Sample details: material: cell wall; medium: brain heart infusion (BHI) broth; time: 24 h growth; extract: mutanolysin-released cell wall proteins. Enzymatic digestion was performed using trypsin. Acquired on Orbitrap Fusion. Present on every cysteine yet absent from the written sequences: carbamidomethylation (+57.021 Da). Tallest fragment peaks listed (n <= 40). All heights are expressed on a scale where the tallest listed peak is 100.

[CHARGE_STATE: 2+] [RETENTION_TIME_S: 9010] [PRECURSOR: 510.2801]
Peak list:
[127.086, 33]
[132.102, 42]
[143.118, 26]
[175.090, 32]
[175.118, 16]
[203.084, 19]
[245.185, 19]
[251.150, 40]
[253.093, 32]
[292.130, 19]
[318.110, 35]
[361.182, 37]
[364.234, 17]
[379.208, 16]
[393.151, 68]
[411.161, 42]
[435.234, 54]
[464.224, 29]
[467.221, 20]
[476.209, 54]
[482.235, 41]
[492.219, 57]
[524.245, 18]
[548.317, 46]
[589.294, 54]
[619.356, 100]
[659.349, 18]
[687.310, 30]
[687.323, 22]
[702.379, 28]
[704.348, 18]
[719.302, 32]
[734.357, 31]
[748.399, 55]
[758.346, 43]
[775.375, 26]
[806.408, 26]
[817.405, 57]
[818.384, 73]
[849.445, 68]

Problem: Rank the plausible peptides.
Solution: GLTEALPYR
Estimated confidence: 99%
Alternatives: -

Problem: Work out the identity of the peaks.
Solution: 619.356: y5 | 849.445: y7 | 748.399: y6 | 435.234: y3 | 548.317: y4 | 143.118: a2 | 175.118: y1

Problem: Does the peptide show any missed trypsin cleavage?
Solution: None were missed.

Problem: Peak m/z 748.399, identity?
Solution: m/z 748.399: y6, the last 6 residues (EALPYR), charge 1+.

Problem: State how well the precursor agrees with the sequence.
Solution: Taking 510.2796 as the calculated m/z, the error equals +0.9 ppm.